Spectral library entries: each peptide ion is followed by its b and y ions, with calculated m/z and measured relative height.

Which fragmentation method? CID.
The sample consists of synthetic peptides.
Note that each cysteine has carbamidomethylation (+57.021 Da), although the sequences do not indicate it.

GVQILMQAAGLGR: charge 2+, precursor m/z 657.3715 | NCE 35
232.140 (375) = y2
285.156 (101) = b3
345.224 (190) = y3
398.240 (133) = b4
402.213 (1000) = y8++
402.246 (1000) = y4
458.755 (5) = y9++
473.283 (440) = y5
511.324 (378) = b5
515.297 (8) = y10++
544.320 (331) = y6
579.327 (207) = y11++
628.861 (37) = y12++
642.364 (295) = b6
672.379 (412) = y7
770.423 (221) = b7
803.419 (557) = y8
841.460 (378) = b8
912.497 (870) = b9
916.503 (207) = y9
969.519 (236) = b10
1029.587 (123) = y10
1082.603 (778) = b11
1139.624 (134) = b12
1157.646 (4) = y11

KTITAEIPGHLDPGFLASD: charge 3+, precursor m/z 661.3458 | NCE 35
221.077 (78) = y2
230.150 (1) = b2
258.163 (4) = b5++
292.114 (26) = y3
343.234 (3) = b3
379.226 (3) = b7++
405.198 (33) = y4
444.282 (11) = b4
456.263 (5) = b9++
515.319 (13) = b5
524.793 (30) = b10++
536.259 (21) = y10++
552.266 (6) = y5
564.770 (31) = y11++
581.335 (79) = b11++
609.288 (5) = y6
613.296 (43) = y12++
638.848 (250) = b12++
644.361 (84) = b6
687.375 (12) = b13++
706.341 (72) = y7
715.886 (27) = b14++
734.359 (6) = y14++
757.445 (31) = b7
789.420 (449) = b15++
820.402 (20) = y16++
821.368 (25) = y8
845.962 (705) = b16++
854.498 (5) = b8
881.480 (1000) = b17++
911.520 (4) = b9
924.996 (148) = b18++
927.468 (42) = y18++
934.452 (10) = y9
1048.579 (4) = b10
1071.510 (5) = y10
1128.532 (1) = y11
1161.663 (1) = b11
1276.690 (5) = b12

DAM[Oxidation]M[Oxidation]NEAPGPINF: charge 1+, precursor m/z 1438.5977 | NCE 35
481.142 (2) = b4
490.266 (25) = y4
547.287 (3) = y5
595.185 (1) = b5
644.340 (1000) = y6
715.377 (167) = y7
724.228 (12) = b6
795.265 (58) = b7
844.420 (9) = y8
892.318 (6) = b8
949.339 (38) = b9
958.463 (16) = y9
1046.392 (5) = b10
1105.498 (18) = y10
1159.476 (217) = b11
1252.534 (27) = y11
1273.519 (115) = b12
1323.571 (14) = y12

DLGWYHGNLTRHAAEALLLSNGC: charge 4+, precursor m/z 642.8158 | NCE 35
179.048 (2) = y1
229.118 (70) = b2
236.070 (40) = y2
286.140 (16) = b3
350.113 (30) = y3
415.185 (31) = b7++
437.145 (79) = y4
438.551 (29) = b11+++
471.242 (22) = y13+++
472.206 (38) = b8++
472.219 (38) = b4
484.237 (27) = b12+++
507.916 (41) = b13+++
542.619 (36) = y15+++
550.229 (98) = y5
579.272 (46) = b10++
598.289 (487) = b16+++
628.309 (194) = y12++
635.282 (14) = b5
635.983 (1) = b17+++
645.327 (40) = y18+++
657.323 (17) = b11++
663.313 (50) = y6
699.681 (49) = y19+++
706.359 (43) = y13++
725.852 (75) = b12++
740.383 (540) = b20+++
756.883 (59) = y14++
761.371 (80) = b13++
761.708 (80) = y20+++
772.341 (249) = b6
778.398 (229) = b21+++
797.405 (461) = b22+++
813.425 (51) = y15++
818.410 (47) = y22+++
829.363 (60) = b7
847.434 (21) = y8
861.411 (132) = b15++
870.446 (20) = y16++
896.929 (903) = b16++
898.957 (75) = y17++
943.406 (13) = b8
953.471 (1000) = b17++
967.487 (7) = y18++
976.477 (9) = y9
1010.013 (821) = b18++
1047.514 (2) = y10
1049.018 (3) = y19++
1056.490 (11) = b9
1066.555 (59) = b19++
1110.071 (9) = b20++
1118.551 (2) = y11
1157.537 (8) = b10
1170.569 (6) = y21++
1255.610 (1) = y12
1313.639 (2) = b11
1450.698 (1) = b12
1592.772 (1) = b14

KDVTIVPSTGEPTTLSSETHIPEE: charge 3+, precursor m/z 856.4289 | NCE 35
244.129 (1) = b2
277.103 (6) = y2
279.168 (1) = b5++
343.198 (5) = b3
363.177 (3) = y6++
374.156 (204) = y3
377.229 (6) = b7++
427.698 (5) = y7++
444.245 (8) = b4
471.214 (24) = y8++
471.269 (24) = b9++
487.240 (33) = y4
557.329 (68) = b5
564.301 (28) = b11++
571.272 (17) = y10++
621.796 (16) = y11++
624.299 (42) = y5
656.398 (289) = b6
663.351 (27) = b13++
672.320 (12) = y12++
713.875 (48) = b14++
720.846 (106) = y13++
725.346 (49) = y6
770.417 (99) = b15++
785.368 (16) = y14++
813.878 (65) = y15++
813.933 (65) = b16++
840.483 (41) = b8
854.389 (1) = y7
864.402 (2) = y16++
907.918 (10) = y17++
921.970 (32) = b18++
941.421 (69) = y8
941.530 (69) = b9
956.445 (401) = y18++
972.494 (55) = b19++
998.552 (31) = b10
1028.453 (133) = y9
1041.023 (108) = b20++
1062.521 (6) = y20++
1097.566 (1000) = b21++
1127.594 (122) = b11
1141.537 (36) = y10
1146.092 (22) = b22++
1162.579 (16) = y22++
1210.613 (135) = b23++
1224.647 (10) = b12
1242.585 (19) = y11
1325.695 (11) = b13
1343.633 (4) = y12
1426.742 (6) = b14
1440.685 (19) = y13
1539.826 (11) = b15
1626.749 (1) = y15
1626.859 (1) = b16